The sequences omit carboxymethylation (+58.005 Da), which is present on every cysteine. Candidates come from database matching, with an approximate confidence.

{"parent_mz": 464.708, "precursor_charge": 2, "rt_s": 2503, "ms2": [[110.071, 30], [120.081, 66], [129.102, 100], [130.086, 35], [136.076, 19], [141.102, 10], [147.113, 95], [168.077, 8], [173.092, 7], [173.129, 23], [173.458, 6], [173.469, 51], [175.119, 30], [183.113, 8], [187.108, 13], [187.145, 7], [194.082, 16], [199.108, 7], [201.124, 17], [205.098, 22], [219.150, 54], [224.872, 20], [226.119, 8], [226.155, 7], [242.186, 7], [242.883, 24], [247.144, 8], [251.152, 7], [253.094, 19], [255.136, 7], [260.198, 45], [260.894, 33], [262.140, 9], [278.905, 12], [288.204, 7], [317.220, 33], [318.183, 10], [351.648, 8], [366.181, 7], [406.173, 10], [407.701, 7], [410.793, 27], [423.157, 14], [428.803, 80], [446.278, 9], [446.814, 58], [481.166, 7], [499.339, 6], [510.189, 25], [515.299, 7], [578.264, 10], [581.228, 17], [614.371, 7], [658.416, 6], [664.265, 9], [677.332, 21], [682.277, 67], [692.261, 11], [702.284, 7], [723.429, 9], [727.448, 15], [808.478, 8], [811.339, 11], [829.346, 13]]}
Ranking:
- VFTASCDK: very high
Mods: only the fixed ones
Calculated monoisotopic mass: 927.4008 Da
Backbone bonds with an ion: 7 of 7
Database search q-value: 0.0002
Protein match: mRNA export factor RAE1 (RAE1, P78406)
Neutral mass: 927.401 Da
Order not fixed by the main ion series: none
Ions assigned: y1 at 147.11, y2 at 262.14, y3 at 423.16, y4 at 510.19, y5 at 581.23, y6 at 682.28, y7 at 829.35, b2 at 247.14, y1-H2O at 129.10, y1-NH3 at 130.09, y6-H2O at 664.27, y7-H2O at 811.34, y7-H2O^2 at 406.17, a2 at 219.15, imm F at 120.08

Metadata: Organism(s): Homo sapiens. Cleavage enzyme: trypsin. Analysis was carried out on Orbitrap Fusion.